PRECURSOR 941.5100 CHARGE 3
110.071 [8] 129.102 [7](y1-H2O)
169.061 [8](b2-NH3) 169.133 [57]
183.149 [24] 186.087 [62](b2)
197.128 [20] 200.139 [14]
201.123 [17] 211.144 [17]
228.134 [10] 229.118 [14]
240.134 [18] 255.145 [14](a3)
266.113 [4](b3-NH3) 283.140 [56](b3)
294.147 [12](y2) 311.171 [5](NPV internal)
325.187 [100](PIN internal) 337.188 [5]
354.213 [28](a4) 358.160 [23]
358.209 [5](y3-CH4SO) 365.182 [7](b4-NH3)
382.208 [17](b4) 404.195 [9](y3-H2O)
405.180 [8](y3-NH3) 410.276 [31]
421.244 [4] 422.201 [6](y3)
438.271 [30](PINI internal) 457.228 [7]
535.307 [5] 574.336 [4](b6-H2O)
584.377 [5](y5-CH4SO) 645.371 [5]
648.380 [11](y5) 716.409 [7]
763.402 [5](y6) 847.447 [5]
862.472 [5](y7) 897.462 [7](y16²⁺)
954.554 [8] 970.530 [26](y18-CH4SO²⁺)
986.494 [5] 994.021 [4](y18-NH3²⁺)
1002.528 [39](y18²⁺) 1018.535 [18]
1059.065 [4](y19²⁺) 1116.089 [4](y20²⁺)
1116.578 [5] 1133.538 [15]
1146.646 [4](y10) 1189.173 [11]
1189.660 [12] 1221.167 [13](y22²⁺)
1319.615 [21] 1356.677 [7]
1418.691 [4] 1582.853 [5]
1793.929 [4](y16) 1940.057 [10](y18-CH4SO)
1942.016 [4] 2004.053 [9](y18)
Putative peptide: ANPVPINIPIGAEENFKGVVDLIQM[Oxidation]K [99%]
Formula: C127H208N32O38S | Error: +1.2 ppm | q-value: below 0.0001 | Taxon: Helicobacter cinaedi | Observed mass: 2821.508 Da

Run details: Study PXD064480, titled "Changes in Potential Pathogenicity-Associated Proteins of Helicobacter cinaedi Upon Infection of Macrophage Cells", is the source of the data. Source organism: Helicobacter cinaedi CCUG 18818 = ATCC BAA-847. Experimental condition: strain: ATCC BAA-847. The protease used was trypsin. Data acquired on Q Exactive HF.